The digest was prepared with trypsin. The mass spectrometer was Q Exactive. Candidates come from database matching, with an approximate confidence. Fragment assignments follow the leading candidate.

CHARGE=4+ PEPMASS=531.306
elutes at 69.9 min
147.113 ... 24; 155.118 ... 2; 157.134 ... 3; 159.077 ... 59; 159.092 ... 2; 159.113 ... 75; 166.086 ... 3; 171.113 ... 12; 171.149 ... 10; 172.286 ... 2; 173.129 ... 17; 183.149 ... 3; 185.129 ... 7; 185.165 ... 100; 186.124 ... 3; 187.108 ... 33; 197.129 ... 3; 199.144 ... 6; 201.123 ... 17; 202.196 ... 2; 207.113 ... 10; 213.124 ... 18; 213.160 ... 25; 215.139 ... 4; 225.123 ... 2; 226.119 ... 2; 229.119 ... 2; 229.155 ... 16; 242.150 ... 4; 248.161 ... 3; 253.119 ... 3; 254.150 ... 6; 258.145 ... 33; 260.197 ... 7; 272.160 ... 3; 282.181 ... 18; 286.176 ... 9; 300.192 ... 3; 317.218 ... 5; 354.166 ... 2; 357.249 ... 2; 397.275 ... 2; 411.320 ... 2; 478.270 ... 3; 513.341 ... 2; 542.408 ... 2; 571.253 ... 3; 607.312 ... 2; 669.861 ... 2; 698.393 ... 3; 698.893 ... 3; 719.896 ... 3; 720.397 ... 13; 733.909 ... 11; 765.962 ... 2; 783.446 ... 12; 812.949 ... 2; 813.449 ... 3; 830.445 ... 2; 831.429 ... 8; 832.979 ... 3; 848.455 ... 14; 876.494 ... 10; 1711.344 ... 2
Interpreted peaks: y1 147.11, y2 248.16, y11(2+) 698.39, y12(2+) 733.91, y13(2+) 783.45, y14(2+) 832.98, y15(2+) 876.49, b2 159.08, b3 258.15, int. VLS-H2O 282.18, int. SVV 286.18, int. VLS 300.19, y11(2+) 13C 698.89
Ranking:
- SAVLSVVAFSPRERIVYTK | near certain
Chemical formula: C97H160N26O27
Calculated monoisotopic mass: 2121.1946 Da
Bond coverage: 9 of 18
Observed mass: 2121.195 Da
Stretches of unproven order: S1-A2, F9-Y17